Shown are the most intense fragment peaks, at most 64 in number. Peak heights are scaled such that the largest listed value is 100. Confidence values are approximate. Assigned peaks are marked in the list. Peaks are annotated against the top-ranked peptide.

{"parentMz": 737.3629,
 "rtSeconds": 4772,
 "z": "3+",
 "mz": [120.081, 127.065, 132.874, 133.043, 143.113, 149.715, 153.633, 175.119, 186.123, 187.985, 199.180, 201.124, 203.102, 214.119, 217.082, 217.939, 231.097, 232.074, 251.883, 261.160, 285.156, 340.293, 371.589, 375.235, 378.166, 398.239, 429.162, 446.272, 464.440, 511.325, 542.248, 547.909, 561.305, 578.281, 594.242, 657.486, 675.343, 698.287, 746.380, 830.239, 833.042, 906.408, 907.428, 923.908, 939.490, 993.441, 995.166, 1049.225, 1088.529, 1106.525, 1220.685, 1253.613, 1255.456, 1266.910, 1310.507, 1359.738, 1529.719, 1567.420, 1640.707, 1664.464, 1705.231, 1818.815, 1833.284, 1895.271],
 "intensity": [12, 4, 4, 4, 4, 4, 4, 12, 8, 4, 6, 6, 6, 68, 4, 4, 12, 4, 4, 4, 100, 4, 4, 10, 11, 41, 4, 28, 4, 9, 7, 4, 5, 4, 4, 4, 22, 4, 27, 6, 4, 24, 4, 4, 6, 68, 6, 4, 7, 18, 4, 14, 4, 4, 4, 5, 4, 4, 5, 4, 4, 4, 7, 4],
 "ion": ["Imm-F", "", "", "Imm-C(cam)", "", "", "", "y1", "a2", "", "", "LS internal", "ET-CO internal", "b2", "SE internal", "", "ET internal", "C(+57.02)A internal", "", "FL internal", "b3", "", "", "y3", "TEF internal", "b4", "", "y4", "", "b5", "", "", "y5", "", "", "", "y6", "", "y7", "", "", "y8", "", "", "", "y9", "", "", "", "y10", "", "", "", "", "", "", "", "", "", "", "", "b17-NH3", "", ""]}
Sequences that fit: {"(+43.01)-GLAILSETEFLSC(+57.02)ANDASIR": 0.99}
Modifications: carbamylation on the N-terminus and carbamidomethylation on C13
Formula: C93H152N26O34S
Error: -0.7 ppm
Bond coverage: 13 of 19
Species: Homo sapiens

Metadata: Taxonomy: Homo sapiens. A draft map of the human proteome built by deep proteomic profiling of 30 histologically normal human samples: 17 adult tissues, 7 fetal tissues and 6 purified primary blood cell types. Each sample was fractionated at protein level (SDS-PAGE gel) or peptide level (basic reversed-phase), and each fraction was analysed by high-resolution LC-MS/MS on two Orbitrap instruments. Sample details: clinical group: histologically normal; time: adult; material: monocytes; extract: basic reversed-phase peptide fractionation; method: basic reversed-phase fractionation, LTQ Orbitrap Elite; fraction: 23. Cleavage enzyme: trypsin. MS/MS fragmentation: HCD.